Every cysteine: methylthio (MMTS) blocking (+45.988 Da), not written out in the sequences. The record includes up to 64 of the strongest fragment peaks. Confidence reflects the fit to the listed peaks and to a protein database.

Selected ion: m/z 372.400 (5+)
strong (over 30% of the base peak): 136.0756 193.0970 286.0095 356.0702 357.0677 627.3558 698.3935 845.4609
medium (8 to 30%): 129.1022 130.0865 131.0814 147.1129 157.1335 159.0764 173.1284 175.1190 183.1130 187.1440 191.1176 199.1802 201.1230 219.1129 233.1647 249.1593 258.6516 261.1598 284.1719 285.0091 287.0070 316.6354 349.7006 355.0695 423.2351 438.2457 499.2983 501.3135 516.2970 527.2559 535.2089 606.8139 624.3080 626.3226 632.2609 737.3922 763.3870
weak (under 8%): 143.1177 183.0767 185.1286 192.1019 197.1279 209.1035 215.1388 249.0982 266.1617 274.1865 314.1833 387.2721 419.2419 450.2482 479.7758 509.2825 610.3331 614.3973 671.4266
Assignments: 147.1129 (y1 +K), 284.1719 (y2 +H), 527.2559 (y4 +NE), 626.3226 (y5 +V), 763.3870 (y6 +H), 606.8139 (y10²⁺), 129.1022 (y1-H2O), 130.0865 (y1-NH3), 266.1617 (y2-H2O), 143.1177 (a2), 136.0756 (imm Y)
Suggested sequence: IGYIAQHALQHVNEHK
Chance of being right: 90%
Modified residues: none; Calculated monoisotopic mass: 1856.9646 Da; Share of listed intensity explained: 18%; Backbone bonds with an ion: 6 of 15; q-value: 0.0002; Source protein: [NU+] prion formation protein 1 (NEW1, Q08972); Position in protein: 878-893; Residues whose order the peaks leave open: I1-Q6, H7-Q10, N13-E14

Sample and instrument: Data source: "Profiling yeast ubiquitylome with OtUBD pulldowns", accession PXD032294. This one is from Saccharomyces cerevisiae. Recorded for this sample: material: whole cell lysate, affinity pulldown eluate; medium: YPD; time: mid-exponential phase. Proteolysis was carried out with trypsin. MS/MS acquired on Q Exactive.